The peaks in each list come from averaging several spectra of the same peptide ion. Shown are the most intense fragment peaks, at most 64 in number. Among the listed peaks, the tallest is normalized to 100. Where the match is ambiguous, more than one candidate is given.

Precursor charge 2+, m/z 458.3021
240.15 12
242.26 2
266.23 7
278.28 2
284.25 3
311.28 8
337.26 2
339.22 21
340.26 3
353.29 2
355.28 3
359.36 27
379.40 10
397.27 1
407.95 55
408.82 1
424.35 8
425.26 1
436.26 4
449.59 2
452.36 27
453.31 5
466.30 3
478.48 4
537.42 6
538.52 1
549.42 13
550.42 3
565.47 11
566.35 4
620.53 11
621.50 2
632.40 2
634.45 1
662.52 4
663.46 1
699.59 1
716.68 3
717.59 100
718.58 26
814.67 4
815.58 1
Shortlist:
  TPPAAVLL[+6.0201]K [0.99]
Theoretical neutral mass: 914.5896 Da
Bond coverage: 7 of 8
Taxon: Escherichia coli
Ion assignments:
  240.15 y4^2
  266.23 y2
  278.28 b3-H2O
  339.22 a4
  359.36 y7^2
  379.40 y3
  407.95 y8^2
  478.48 y4
  537.42 b6
  538.52 b6 13C
  549.42 y5
  550.42 y5 13C
  620.53 y6
  621.50 y6 13C
  717.59 y7
  718.58 y7 13C
  814.67 y8
  815.58 y8 13C

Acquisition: The analysed material came from Escherichia coli. Which fragmentation method? HCD. The fragment scans are low resolution (about ±0.5 m/z).